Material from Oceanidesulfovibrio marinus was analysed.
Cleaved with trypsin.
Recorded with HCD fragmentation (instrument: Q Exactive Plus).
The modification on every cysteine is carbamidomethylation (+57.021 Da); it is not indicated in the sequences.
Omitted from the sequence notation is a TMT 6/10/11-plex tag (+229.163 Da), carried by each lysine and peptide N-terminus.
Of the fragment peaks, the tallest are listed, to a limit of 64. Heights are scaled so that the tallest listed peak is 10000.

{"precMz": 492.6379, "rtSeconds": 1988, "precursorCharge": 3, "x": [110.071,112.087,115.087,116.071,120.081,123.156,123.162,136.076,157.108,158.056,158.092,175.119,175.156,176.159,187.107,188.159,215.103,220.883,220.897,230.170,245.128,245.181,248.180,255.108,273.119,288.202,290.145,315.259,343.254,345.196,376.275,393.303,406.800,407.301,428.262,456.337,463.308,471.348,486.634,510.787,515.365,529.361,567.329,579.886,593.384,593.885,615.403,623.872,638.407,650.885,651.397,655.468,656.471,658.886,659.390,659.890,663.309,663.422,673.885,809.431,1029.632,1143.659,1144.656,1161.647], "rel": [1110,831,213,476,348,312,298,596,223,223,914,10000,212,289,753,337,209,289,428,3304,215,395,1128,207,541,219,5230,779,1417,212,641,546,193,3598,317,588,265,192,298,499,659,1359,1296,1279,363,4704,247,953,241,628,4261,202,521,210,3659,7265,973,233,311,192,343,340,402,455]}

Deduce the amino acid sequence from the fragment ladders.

The neutral mass calculated from the precursor m/z 492.6379 and charge 3+ is 1474.892 Da.

y ladder, starting at 19.018 for water plus a proton, read from the C-terminus:
y1 175.119: +156.101 = R
y2 290.145: +115.026 = D
y 663.309: +373.164 = an open gap
Remainder from the last y ion to MH+: 812.59 = an open gap

The b ions, taken from the N-terminus, build up from a proton (1.007):
b1 343.254: +342.247 = L/I with the terminal +229.16
b2 456.337: +113.083 = L/I

Between the cleavages of b 456.337 and y 663.309, by the precursor mass: 357.26 = K(+229.16)

Sequence with mass gaps: LLK<gap 373.164>DR. L stands for leucine or isoleucine, which have the same mass.

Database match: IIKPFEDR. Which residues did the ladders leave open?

373.164 = PFE (calculated 373.164)
Whole peptide: calculated 1474.891 Da, measured 1474.892.

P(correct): 0.99
Fragment ions:
  112.087 imm. R-NH3
  120.081 imm. F
  157.108 y1-H2O
  158.092 y1-NH3
  175.119 y1
  230.170 cleaved tag
  245.128 internal PF
  273.119 y2-NH3
  290.145 y2
  315.259 a1
  343.254 b1
  407.301 b3++
  456.337 b2
  471.348 internal IK
  486.634 prec-H2O+++
  510.787 y6++
  529.361 b5++
  567.329 y7++
  593.885 b6++
  651.397 b7++
  663.309 y5